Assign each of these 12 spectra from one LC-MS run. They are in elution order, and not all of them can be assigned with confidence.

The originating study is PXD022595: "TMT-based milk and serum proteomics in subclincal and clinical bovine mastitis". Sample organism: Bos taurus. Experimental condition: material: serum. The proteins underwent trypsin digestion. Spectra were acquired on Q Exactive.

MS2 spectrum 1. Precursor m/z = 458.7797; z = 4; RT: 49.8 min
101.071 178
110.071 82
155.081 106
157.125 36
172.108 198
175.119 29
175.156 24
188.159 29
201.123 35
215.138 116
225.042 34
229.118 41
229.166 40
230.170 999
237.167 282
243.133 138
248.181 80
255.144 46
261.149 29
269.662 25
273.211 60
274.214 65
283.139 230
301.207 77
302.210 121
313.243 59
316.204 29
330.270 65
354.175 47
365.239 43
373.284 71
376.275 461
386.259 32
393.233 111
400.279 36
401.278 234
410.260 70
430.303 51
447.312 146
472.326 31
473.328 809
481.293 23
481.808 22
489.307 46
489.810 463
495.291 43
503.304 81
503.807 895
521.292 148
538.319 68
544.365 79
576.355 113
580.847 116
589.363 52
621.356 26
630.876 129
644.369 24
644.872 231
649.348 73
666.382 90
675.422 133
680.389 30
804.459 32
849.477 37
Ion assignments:
y1 376.28
y2 473.33
y2^2 237.17
y3 544.37
b1 393.23
b2 521.29
b3 649.35
b4^2 503.81
b6^2 580.85
b7^2 644.87
b8^2 680.39
b4-17^2 495.29
a1 365.24
a3 621.36
internal PG 155.08
internal PGQ 283.14
internal PGQA 354.18
immonium Q 101.07
whole tag 230.17
Candidates, best first:
* [TMT6plex]-YQQK[TMT6plex]PGQAPK[TMT6plex] (confidence 0.99)

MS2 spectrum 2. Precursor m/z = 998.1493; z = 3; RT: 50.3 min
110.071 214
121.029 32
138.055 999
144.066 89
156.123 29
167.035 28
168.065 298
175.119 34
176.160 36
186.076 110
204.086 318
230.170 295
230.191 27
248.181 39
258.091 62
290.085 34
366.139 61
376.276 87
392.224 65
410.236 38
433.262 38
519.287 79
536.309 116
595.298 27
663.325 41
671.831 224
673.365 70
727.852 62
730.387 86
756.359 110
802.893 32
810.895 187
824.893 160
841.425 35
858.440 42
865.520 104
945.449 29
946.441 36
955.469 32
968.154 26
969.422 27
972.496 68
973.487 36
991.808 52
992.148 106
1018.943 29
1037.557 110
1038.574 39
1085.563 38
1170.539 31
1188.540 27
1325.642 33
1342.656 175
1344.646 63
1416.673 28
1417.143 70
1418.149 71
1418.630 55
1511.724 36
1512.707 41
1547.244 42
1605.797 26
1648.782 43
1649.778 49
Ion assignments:
y1 376.28
y2 536.31
y3 673.37
y4 730.39
y5 858.44
y6 972.50
y7 1085.56
y9 1342.66
y9^2 671.83
b3 865.52
b3^2 433.26
b5 1037.56
b5^2 519.29
b7 1325.64
b7^2 663.33
b8^2 727.85
b9 1511.72
b9^2 756.36
b10 1648.78
b10^2 824.89
y5-17 841.43
y6-17 955.47
precursor-17^3 991.81
immonium H 110.07
whole tag 230.17
precursor-17^3+i 992.15
b10+i 1649.78
Candidates, best first:
* [TMT6plex]-YK[TMT6plex]DGDQC[Carbamidomethyl]EGHPC[Carbamidomethyl]LNQGHC[Carbamidomethyl]K[TMT6plex] with an M+2 precursor (confidence 0.99)

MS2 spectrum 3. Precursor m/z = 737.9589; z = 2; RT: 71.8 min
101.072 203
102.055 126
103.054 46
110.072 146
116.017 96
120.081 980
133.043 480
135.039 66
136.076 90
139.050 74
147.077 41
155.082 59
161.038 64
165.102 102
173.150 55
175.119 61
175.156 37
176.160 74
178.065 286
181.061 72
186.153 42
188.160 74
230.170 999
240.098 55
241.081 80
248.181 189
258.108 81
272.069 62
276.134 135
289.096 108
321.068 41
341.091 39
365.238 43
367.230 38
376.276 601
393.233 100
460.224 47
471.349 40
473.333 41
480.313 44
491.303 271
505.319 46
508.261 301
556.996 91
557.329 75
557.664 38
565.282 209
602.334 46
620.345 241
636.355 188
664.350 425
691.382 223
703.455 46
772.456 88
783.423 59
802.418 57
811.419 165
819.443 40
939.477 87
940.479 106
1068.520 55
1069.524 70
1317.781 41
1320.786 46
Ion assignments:
y1 376.28
y2 505.32
y4 703.46
b2 471.35
b4 772.46
immonium E 102.06
whole tag 230.17
Candidates, best first:
* K[TMT6plex]IWDVVEK[TMT6plex] (confidence 0.55)

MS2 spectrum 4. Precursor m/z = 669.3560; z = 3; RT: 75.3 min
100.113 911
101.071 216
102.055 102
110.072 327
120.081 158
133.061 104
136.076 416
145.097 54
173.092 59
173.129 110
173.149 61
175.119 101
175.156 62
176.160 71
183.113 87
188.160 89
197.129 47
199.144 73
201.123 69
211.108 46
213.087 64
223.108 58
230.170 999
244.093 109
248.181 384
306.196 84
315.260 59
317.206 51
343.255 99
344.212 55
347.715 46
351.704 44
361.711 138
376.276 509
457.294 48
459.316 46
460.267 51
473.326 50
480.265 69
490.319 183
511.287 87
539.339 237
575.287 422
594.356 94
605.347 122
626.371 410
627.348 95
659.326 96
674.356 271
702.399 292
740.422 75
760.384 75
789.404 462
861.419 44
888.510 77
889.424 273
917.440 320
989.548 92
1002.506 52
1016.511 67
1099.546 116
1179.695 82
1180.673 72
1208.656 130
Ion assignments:
y1 376.28
y2 539.34
y3 626.37
y5 888.51
y6 989.55
b3 575.29
b4 674.36
b6 917.44
b7 1016.51
b8-18 1099.55
immonium Q 101.07
immonium E 102.06
immonium Y 136.08
whole tag 230.17
Candidates, best first:
* [TMT6plex]-TEDVDQVTVYSYK[TMT6plex] with an M+1 precursor (confidence 0.99)

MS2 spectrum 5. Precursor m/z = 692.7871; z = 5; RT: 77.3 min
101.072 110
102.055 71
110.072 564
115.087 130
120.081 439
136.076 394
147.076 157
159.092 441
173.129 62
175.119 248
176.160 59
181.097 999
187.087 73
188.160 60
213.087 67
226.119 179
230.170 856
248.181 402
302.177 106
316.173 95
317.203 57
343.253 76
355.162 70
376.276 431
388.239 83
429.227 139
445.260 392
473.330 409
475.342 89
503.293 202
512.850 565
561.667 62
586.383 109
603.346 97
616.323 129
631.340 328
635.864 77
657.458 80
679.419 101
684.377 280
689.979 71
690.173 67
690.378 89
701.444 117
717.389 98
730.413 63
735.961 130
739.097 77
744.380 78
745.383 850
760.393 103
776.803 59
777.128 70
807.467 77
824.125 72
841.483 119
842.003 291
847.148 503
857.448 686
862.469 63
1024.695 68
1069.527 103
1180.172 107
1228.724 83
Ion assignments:
y1 175.12
y4 503.29
y6 760.39
y7 857.45
y7^2 429.23
y9 1069.53
b1 317.20
b2 388.24
b3 445.26
b4 631.34
b5 745.38
a4 603.35
a5 717.39
internal PQE 355.16
immonium Q 101.07
immonium E 102.06
immonium Y 136.08
immonium W 159.09
whole tag 230.17
Candidates, best first:
* [TMT6plex]-SAGWNIPMAK[TMT6plex]LYK[TMT6plex]ELPDPQESIQR with an M+1 precursor (confidence 0.90)

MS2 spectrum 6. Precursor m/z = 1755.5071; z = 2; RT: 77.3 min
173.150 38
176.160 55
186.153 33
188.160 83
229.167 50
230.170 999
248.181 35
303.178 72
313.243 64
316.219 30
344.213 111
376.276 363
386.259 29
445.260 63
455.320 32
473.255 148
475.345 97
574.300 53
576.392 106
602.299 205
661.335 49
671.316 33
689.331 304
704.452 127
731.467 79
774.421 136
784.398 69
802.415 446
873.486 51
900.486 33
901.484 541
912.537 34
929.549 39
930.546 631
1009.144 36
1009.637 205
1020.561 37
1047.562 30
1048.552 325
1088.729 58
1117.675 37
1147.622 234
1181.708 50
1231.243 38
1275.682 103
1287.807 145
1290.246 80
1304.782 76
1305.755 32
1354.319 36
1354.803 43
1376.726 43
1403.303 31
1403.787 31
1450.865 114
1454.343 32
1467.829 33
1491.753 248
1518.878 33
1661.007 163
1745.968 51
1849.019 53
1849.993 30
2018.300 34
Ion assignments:
y1 376.28
y2 475.35
y3 576.39
y4 704.45
y6 930.55
y7 1287.81
y8 1450.87
y10 1661.01
y11^2 1009.64
y13^2 1117.68
y14^2 1181.71
y15^2 1231.24
y16^2 1304.78
y17^2 1354.32
y20^2 1518.88
b1 344.21
b2 473.26
b3 602.30
b4 689.33
b5 802.42
b6 901.48
b7 1048.55
b8 1147.62
b9 1275.68
b10 1376.73
b11 1491.75
b12 1849.02
b16^2 1290.25
y6-18 912.54
b4-18 671.32
b5-18 784.40
a1 316.22
a2 445.26
a3 574.30
a4 661.34
a5 774.42
a6 873.49
a7 1020.56
internal K[TMT6plex]P 455.32
internal K[TMT6plex]PIY 731.47
whole tag 230.17
Candidates, best first:
* [TMT6plex]-NEESLVFVQTDK[TMT6plex]PIYK[TMT6plex]PEQTVK[TMT6plex] with an M+1 precursor (confidence 0.99)

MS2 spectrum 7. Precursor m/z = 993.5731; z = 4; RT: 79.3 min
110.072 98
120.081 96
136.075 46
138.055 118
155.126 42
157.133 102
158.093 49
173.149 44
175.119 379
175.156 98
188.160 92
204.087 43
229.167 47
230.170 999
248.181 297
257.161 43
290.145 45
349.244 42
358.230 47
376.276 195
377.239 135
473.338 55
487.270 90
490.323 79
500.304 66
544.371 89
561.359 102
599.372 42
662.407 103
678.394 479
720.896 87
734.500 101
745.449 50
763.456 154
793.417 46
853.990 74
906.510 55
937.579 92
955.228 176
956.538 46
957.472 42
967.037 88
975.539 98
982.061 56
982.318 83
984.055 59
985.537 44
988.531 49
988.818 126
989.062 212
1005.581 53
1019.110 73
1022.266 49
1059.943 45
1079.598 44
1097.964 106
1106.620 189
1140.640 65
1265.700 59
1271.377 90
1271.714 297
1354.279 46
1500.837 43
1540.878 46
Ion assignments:
y1 175.12
y6 678.39
y7 793.42
y8 906.51
y9 1005.58
y10 1106.62
y13^2 853.99
y15^2 967.04
y21^3 975.54
b1 377.24
b2 734.50
b10^2 937.58
b11^2 1019.11
b16^3 955.23
b20^3 1097.96
y1-17 158.09
y2-17 257.16
y9-17 988.53
a1 349.24
precursor-17^4 988.82
immonium F 120.08
immonium Y 136.08
whole tag 230.17
precursor-17^4+i 989.06
Candidates, best first:
* [TMT6plex]-FK[TMT6plex]PTLSQQQK[TMT6plex]YPEK[TMT6plex]QDTVIDGSFIVR with an M+2 precursor (confidence 0.45)
* [TMT6plex]-FK[TMT6plex]PTLSQQQK[TMT6plex]YPEK[TMT6plex]QDTVLDGSFIVR with an M+2 precursor (confidence 0.45)

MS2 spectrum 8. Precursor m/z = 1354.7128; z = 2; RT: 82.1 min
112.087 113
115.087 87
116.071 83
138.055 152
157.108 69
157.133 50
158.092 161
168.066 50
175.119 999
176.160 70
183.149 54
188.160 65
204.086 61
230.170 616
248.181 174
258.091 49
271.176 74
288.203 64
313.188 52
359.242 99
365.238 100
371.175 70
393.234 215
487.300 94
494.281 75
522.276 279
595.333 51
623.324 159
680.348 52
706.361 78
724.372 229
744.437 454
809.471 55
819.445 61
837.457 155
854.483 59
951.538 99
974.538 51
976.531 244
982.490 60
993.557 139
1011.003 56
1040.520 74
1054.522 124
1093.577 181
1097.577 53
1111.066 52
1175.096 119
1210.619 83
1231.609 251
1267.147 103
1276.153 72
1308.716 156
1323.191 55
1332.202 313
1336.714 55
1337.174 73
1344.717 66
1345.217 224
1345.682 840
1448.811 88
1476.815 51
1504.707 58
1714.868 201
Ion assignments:
y1 175.12
y2 288.20
y3 359.24
y4 487.30
y7 744.44
y9 974.54
y11 1231.61
y15 1714.87
y19^2 1093.58
b1 393.23
b2 522.28
b3 623.32
b4 724.37
b5 837.46
b6 993.56
b10 1476.82
b14^2 982.49
b15^2 1011.00
b16^2 1054.52
b17^2 1111.07
b18^2 1175.10
b19^2 1210.62
b20^2 1267.15
y1-18 157.11
y1-17 158.09
y2-17 271.18
b4-18 706.36
b5-18 819.45
b6-17 976.53
a1 365.24
a2 494.28
a3 595.33
a10 1448.81
precursor-18^2 1345.22
internal PC[Carbamidomethyl] 258.09
internal IQA 313.19
internal PIC[Carbamidomethyl] 371.18
immonium R-17 112.09
whole tag 230.17
Candidates, best first:
* [TMT6plex]-YETTIRPIC[Carbamidomethyl]LPC[Carbamidomethyl]TEGSIQALR with an M+1 precursor (confidence 0.99)

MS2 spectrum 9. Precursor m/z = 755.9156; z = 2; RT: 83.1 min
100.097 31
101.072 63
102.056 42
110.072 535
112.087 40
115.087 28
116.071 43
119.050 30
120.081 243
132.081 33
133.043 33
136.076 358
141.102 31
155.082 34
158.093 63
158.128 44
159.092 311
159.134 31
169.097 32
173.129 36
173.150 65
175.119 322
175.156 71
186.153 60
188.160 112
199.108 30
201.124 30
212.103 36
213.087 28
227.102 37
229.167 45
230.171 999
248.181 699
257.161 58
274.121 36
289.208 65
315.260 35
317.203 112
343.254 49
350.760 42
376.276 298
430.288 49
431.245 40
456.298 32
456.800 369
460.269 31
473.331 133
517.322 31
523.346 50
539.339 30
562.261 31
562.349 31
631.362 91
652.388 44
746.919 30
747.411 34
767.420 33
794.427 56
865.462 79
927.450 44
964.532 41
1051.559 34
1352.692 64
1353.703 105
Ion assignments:
y1 175.12
y3 460.27
b1 317.20
b2 430.29
b3 517.32
b5 767.42
b8 1051.56
y1-17 158.09
y2-17 257.16
a1 289.21
precursor-18^2 746.92
precursor-17^2 747.41
immonium R-17 112.09
immonium Y 136.08
immonium W 159.09
whole tag 230.17
Candidates, best first:
* [TMT6plex]-SLSSYGINWVR (confidence 0.60)

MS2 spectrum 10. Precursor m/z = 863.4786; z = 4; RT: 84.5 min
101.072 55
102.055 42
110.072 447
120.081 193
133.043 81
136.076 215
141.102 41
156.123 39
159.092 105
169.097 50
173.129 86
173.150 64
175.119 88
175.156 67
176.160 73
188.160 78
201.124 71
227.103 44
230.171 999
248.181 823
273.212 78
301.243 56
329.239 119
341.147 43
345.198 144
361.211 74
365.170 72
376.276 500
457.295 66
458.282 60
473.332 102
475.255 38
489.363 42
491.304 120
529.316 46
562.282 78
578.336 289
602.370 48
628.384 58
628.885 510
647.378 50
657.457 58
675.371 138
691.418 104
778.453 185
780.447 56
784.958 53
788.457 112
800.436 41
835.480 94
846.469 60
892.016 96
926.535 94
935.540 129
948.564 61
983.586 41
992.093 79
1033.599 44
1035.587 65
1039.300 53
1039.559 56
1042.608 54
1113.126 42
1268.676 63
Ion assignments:
y1 376.28
y2 491.30
y3 578.34
y4 691.42
y5 778.45
y7 948.56
y8 1035.59
b6 800.44
b8^2 628.89
b11^2 784.96
b12^2 835.48
b13^2 892.02
b14^2 935.54
b15^2 992.09
b16^2 1042.61
b14-18^2 926.54
b16-18^2 1033.60
immonium Q 101.07
immonium E 102.06
immonium C(cam) 133.04
whole tag 230.17
Candidates, best first:
* [TMT6plex]-ESGPSLVK[TMT6plex]PSQTLSLTC[Carbamidomethyl]TASGLSLSDK[TMT6plex] (confidence 0.75)

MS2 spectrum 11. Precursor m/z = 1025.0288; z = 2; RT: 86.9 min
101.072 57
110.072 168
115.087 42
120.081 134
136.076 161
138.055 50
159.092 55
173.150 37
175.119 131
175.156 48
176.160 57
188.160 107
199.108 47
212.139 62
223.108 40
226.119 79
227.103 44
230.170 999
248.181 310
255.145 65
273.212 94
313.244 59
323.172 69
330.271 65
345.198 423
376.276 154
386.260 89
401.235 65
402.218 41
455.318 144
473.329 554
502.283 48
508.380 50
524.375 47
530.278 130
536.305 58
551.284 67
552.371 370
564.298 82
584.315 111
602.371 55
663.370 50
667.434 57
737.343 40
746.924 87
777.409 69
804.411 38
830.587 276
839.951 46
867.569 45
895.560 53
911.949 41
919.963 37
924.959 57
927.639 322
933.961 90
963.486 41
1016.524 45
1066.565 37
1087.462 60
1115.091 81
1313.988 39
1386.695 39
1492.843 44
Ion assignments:
y1 175.12
y6 584.32
y12 1386.70
b2 401.24
b3 564.30
b4 663.37
b5 777.41
b6 963.49
y2-17 255.15
a3 536.31
precursor-17^2 1016.52
immonium Q 101.07
immonium F 120.08
immonium Y 136.08
immonium W 159.09
whole tag 230.17
Candidates, best first:
* [TMT6plex]-GNYVNWFQQVPGSAPR (confidence 0.40)

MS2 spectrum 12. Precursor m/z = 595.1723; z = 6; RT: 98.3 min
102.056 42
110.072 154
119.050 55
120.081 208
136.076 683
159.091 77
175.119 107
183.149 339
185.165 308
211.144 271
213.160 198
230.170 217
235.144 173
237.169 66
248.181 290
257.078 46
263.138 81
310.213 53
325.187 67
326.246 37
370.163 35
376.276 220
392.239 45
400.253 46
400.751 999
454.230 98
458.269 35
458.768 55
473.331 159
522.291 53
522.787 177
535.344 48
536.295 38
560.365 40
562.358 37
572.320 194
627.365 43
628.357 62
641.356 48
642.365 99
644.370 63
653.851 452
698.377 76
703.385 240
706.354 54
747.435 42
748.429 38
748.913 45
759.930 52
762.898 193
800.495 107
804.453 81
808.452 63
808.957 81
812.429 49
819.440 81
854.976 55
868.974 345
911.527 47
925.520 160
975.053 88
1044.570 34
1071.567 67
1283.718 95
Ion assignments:
y1 175.12
y5 800.50
y5^2 400.75
y6^2 458.27
y7 1044.57
y7^2 522.79
y8^2 572.32
y9^2 653.85
y10^2 703.39
y11^2 759.93
y12^2 808.45
b9 1283.72
b9^2 642.37
b11^2 747.44
b12^2 804.45
b13^2 868.97
b14^2 925.52
b15^2 975.05
y5-17^2 392.24
internal PL-28 183.15
internal VL-28 185.17
internal PL 211.14
internal VL 213.16
internal VY-28 235.14
internal VY 263.14
internal LVP 310.21
internal PLN 325.19
internal VLL 326.25
internal PLNE 454.23
internal DPK[TMT6plex]G 627.37
immonium E 102.06
immonium H 110.07
immonium F 120.08
immonium Y 136.08
whole tag 230.17
y6^2+i 458.77
y12^2+i 808.96
Candidates, best first:
* [TMT6plex]-IVLLDESFHPLNELVPLVYVEDPK[TMT6plex]GNR with an M+2 precursor (confidence 0.99)